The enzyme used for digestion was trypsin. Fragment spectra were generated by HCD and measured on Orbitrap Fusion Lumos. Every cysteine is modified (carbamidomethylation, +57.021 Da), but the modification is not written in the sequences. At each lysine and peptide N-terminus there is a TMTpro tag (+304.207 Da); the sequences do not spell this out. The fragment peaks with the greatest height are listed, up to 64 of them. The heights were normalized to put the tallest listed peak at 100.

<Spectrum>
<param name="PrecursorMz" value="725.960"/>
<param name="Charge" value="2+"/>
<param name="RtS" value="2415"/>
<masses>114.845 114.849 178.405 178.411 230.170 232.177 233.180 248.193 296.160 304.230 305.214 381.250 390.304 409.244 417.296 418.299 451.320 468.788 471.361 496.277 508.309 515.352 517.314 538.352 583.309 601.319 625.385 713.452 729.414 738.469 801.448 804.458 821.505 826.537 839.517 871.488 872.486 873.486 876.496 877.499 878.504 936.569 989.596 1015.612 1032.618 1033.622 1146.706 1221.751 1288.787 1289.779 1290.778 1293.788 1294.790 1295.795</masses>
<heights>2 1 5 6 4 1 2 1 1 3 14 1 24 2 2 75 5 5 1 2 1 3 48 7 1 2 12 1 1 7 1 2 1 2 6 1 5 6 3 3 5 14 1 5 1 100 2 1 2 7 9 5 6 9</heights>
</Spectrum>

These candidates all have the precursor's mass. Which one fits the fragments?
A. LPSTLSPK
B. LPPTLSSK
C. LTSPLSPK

(B)

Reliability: firm, 99%
Peak labels: {"296.160": "int(PPT)", "305.214": "tag ion", "390.304": "a(1)", "409.244": "int(PPTL)", "418.299": "b(1)", "451.320": "y(1)", "468.788": "y(6)²⁺", "496.277": "int(PPTLS)", "508.309": "y(7)-H2O²⁺", "515.352": "b(2)", "517.314": "y(7)²⁺", "538.352": "y(2)", "583.309": "int(PPTLSS)", "625.385": "y(3)", "713.452": "b(4)", "738.469": "y(4)", "821.505": "y(5)-H2O", "826.537": "b(5)", "839.517": "y(5)", "936.569": "y(6)", "1015.612": "y(7)-H2O", "1033.622": "y(7)"}